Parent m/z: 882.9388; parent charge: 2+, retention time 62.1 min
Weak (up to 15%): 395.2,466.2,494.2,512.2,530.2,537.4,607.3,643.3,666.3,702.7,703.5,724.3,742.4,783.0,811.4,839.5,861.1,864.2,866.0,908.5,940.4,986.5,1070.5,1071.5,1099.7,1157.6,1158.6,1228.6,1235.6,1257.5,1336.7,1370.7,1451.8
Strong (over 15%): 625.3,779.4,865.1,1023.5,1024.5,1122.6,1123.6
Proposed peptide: EAIDTIVN[Deamidated]EIEAAGYR - 0.99
Modifications: deamidation on N8
Mass error: +3.0 ppm
Cleavages seen: 12 of 15
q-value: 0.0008
From protein: M18 family aminopeptidase (SAMN02745229_02352, A0A1M5ZKM1)
Position in protein: 37-52
Protein's organism: Butyrivibrio fibrisolvens
Stretches of unproven order: E1-A2, G14-R16
Ions assigned: y10 1122.6, y9 1023.5, y10 iso1 1123.6, y7 779.4, y9 iso1 1024.5, b6-H2O 625.3, b6 643.3, b7-H2O 724.3, b7 742.4, b5-H2O or y9++ 512.2, y11 1235.6, a10 1071.5, y6 666.3, y5 537.4, b9 986.5, b5 530.2, y12 1336.7, y8 908.5, y13 1451.8, y14++ 783.0, y3 395.2, b10 1099.7, b13 1370.7, y4 466.2, b11 1228.6, b8-H2O 839.5

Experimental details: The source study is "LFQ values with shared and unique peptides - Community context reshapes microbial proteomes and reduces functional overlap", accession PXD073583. The sample: medium: YCFA medium. Enzyme used for proteolysis: trypsin. Fragmentation method: CID. Fragments were measured at unit resolution, so match them within 0.5 m/z.